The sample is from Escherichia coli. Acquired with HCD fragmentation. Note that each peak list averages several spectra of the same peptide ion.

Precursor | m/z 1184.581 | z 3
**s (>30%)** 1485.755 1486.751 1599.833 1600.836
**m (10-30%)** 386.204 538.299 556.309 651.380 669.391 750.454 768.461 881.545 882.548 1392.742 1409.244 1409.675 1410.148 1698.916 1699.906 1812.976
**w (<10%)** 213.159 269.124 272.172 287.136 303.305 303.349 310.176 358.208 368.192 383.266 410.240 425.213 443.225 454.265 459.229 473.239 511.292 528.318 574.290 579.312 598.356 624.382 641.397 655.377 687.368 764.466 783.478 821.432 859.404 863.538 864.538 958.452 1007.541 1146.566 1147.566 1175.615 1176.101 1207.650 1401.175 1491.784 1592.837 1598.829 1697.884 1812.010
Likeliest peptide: LVMDLYPANAQDM[+15.9949]QDPLLALLEDYNKGDLEK
Certainty: tentative
Other candidates: LVM[+15.9949]DLYPANAQDMQDPLLALLEDYNKGDLEK (doubtful)
Localization is not certain.
Labelled peaks (top candidate):
213.159 b2
459.229 b4
1812.976 y16-H2O